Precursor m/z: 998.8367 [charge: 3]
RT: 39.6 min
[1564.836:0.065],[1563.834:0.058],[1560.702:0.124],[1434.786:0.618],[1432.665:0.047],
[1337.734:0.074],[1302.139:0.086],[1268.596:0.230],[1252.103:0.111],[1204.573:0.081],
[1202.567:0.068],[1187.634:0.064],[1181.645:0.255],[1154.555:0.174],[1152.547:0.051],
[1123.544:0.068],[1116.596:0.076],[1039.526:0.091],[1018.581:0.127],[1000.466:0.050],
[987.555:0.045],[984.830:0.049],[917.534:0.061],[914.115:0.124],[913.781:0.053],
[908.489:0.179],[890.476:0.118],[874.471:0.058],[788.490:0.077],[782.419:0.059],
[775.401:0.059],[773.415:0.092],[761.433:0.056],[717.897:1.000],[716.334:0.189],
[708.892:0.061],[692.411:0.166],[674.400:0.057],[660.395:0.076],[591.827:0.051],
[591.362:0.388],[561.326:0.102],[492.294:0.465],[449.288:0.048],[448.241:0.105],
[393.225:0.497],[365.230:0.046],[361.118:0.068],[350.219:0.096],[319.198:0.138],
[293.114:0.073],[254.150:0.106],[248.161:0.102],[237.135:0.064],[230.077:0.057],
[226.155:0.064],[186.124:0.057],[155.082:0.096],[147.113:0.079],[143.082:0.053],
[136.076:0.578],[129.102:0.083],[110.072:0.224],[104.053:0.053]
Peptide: [Carbamyl]-VIHVVTSEMDNYEPGVYTEKVLEATK, probability 99%
Calculated monoisotopic mass: 2993.4692 Da
Precursor error: +6.4 ppm
Explained intensity: 90%
Bond coverage: 23 of 25
Organism: Homo sapiens
Peak assignments: 147.11 y1, 248.16 y2, 319.20 y3, 448.24 y4, 561.33 y5, 660.40 y6, 788.49 y7, 917.53 y8, 1018.58 y9, 1181.65 y10, 1337.73 y12, 1434.79 y13, 717.90 y13^2, 1563.83 y14, 782.42 y14^2, 1202.57 y21^2, 1252.10 y22^2, 913.78 y24^3, 143.08 b1, 393.23 b3, 492.29 b4, 591.36 b5, 692.41 b6, 908.49 b8, 1039.53 b9, 1154.56 b10, 1268.60 b11, 716.33 b12^2, 1560.70 b13, 129.10 y1-H2O, 708.89 y13-H2O^2, 773.42 y14-H2O^2, 674.40 b6-H2O, 761.43 b7-H2O, 890.48 b8-H2O, 365.23 a3, 155.08 int. PG, 230.08 int. DN, 237.14 int. HV, 254.15 int. PGV, 293.11 int. YE, 350.22 int. IHV, 361.12 int. MDN, 449.29 int. IHVV, 104.05 imm(M), 110.07 imm(H), 136.08 imm(Y), 914.12 y24^3+i, 1564.84 y14+i

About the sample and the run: Biological source: Homo sapiens. Conditions of this sample: clinical group: histologically normal; time: fetal; material: ovary; extract: basic reversed-phase peptide fractionation; method: basic reversed-phase fractionation, LTQ Orbitrap Velos; fraction: 22. Cleavage enzyme: trypsin. Peptides were fragmented with HCD.